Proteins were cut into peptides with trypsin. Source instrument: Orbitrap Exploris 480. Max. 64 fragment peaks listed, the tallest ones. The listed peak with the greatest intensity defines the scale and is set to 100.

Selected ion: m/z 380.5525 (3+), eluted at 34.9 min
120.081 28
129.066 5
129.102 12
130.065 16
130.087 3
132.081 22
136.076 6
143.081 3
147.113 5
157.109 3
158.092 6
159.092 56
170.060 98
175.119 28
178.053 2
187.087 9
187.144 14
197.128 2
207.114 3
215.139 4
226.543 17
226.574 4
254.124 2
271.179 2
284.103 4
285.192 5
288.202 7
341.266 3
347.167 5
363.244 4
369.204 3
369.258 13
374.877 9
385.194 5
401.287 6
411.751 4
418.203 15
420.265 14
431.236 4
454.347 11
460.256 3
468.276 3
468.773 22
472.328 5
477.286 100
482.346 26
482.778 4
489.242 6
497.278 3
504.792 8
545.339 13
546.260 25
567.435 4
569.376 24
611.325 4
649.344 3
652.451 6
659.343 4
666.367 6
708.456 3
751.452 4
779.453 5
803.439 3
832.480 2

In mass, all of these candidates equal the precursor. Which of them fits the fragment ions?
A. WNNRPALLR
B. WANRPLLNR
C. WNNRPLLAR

WNNRPALLR, labeled A. Matches (b and y ions) = 9 for A, 2 for B and 7 for C.

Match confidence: 99%
Fragment assignments:
175.119 y1
288.202 y2
401.287 y3
472.328 y4
569.376 y5
285.192 y5^2
363.244 y6^2
420.265 y7^2
477.286 y8^2
157.109 y1-H2O
158.092 y1-NH3
271.179 y2-NH3
708.456 y6-NH3
411.751 y7-NH3^2
468.773 y8-NH3^2
284.103 b2-NH3
374.877 parent-NH3^3
385.194 int. NNR
159.092 imm. W